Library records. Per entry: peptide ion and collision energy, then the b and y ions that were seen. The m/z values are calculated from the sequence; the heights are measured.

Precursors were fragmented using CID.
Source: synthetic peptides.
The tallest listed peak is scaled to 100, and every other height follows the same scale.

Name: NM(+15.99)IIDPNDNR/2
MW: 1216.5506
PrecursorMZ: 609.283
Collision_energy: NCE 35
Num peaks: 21
175.119 1 y1
262.086 46 b2
289.162 13 y2
308.146 1 y5^2+
375.170 56 b3
404.189 2 y3
422.201 1 y7^2+
478.743 1 y8^2+
488.254 45 b4
518.232 2 y4
552.261 5 y9^2+
603.281 2 b5
615.284 41 y5
700.333 1 b6
730.311 100 y6
814.376 1 b7
843.396 72 y7
929.403 7 b8
956.480 53 y8
1043.446 1 b9
1103.515 1 y9

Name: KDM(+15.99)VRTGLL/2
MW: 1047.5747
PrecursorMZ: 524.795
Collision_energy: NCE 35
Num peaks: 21
244.129 10 b2
245.186 4 y2
280.182 1 y5^2+
302.207 1 y3
323.671 1 b5^2+
329.716 1 y6^2+
374.195 5 b6^2+
391.165 3 b3
402.705 4 b7^2+
403.234 7 y7^2+
403.255 7 y4
459.247 58 b8^2+
490.233 3 b4
559.356 23 y5
646.334 9 b5
658.425 22 y6
747.382 1 b6
804.403 3 b7
805.460 41 y7
917.487 16 b8
920.487 100 y8

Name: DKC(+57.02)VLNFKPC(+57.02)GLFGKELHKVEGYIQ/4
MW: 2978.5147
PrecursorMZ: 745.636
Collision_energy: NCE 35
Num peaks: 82
244.129 7 b2
252.118 1 b4^2+
260.160 26 y2
325.175 2 y8^3+
368.195 2 b9^3+
404.160 12 b3
405.884 2 y10^3+
421.539 2 b10^3+
423.224 2 y3
439.215 2 b7^2+
440.546 1 b11^3+
448.582 1 y11^3+
467.589 2 y12^3+
478.241 2 b12^3+
480.245 5 y4
487.259 8 y8^2+
503.228 18 b4
503.263 18 b8^2+
516.612 3 y13^3+
527.263 2 b13^3+
543.801 7 y9^2+
546.271 4 b14^3+
551.789 2 b9^2+
554.307 3 y14^3+
573.314 4 y15^3+
608.322 5 y10^2+
609.288 9 y5
616.312 24 b5
626.657 21 y16^3+
631.805 12 b10^2+
660.315 31 b11^2+
669.678 18 b17^3+
672.370 17 y11^2+
700.880 13 y12^2+
701.707 7 y18^3+
708.356 17 y6
715.364 24 b18^3+
730.355 23 b6
750.729 2 y19^3+
758.062 10 b19^3+
774.414 7 y13^2+
788.744 14 y20^3+
790.392 13 b13^2+
791.085 2 b20^3+
826.438 59 y21^3+
830.956 6 y14^2+
836.451 15 y7
859.461 73 y22^3+
859.467 73 y15^2+
877.424 17 b7
939.483 80 y16^2+
947.471 34 b16^2+
955.503 4 y24^3+
973.510 15 y8
988.009 100 y17^2+
1004.013 11 b17^2+
1005.519 21 b8
1052.056 6 y18^2+
1072.543 14 b18^2+
1086.594 6 y9
1102.571 2 b9
1125.591 3 y19^2+
1136.590 2 b19^2+
1182.612 3 y20^2+
1186.124 3 b20^2+
1215.637 15 y10
1239.154 4 y21^2+
1250.646 2 b21^2+
1262.602 1 b10
1288.688 3 y22^2+
1319.624 1 b11
1343.732 1 y11
1368.704 1 y23^2+
1400.753 1 y12
1432.708 1 b12
1432.751 1 y24^2+
1547.822 1 y13
1579.776 1 b13
1636.797 1 b14
1717.927 1 y15
1877.958 1 y16
1975.011 1 y17

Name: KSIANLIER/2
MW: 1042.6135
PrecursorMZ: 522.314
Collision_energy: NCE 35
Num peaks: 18
175.119 22 y1
216.134 4 b2
304.162 10 y2
314.195 1 b6^2+
329.218 4 b3
358.208 1 y6^2+
400.255 7 b4
417.246 21 y3
435.258 1 b8^2+
458.267 2 y8^2+
530.330 10 y4
627.382 6 b6
644.373 29 y5
715.410 49 y6
740.466 5 b7
828.494 41 y7
869.509 27 b8
915.526 100 y8

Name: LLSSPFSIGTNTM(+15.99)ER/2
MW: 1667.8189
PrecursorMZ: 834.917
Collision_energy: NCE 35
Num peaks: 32
304.162 2 y2
314.207 3 b3
401.239 5 b4
451.197 3 y3
469.224 1 y8^2+
498.292 1 b5
512.740 1 y9^2+
552.245 8 y4
586.274 1 y10^2+
634.801 53 y11^2+
645.361 6 b6
666.288 12 y5
678.317 25 y12^2+
721.833 31 y13^2+
732.393 5 b7
767.335 17 y6
778.375 4 y14^2+
824.357 100 y7
845.477 5 b8
902.498 3 b9
937.441 25 y8
1003.546 3 b10
1024.473 30 y9
1117.589 3 b11
1171.541 6 y10
1218.636 2 b12
1268.594 46 y11
1355.626 5 y12
1365.672 1 b13
1442.658 8 y13
1494.714 2 b14
1555.742 1 y14

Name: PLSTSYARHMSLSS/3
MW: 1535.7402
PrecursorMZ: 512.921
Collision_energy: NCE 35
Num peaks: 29
193.082 5 y2
211.144 6 b2
298.176 2 b3
306.166 1 y3
331.152 1 y6^2+
393.198 2 y4
399.224 4 b4
409.203 1 y7^2+
438.732 3 b8^2+
507.262 1 b9^2+
524.238 1 y5
526.253 1 y9^2+
572.782 13 b10^2+
616.298 19 b11^2+
620.293 5 y11^2+
649.319 2 b6
661.297 3 y6
663.809 100 y12^2+
672.840 41 b12^2+
716.356 24 b13^2+
720.351 21 y13^2+
720.356 21 b7
817.398 1 y7
876.457 1 b8
888.436 1 y8
1013.516 1 b9
1051.499 1 y9
1138.531 1 y10
1144.557 1 b10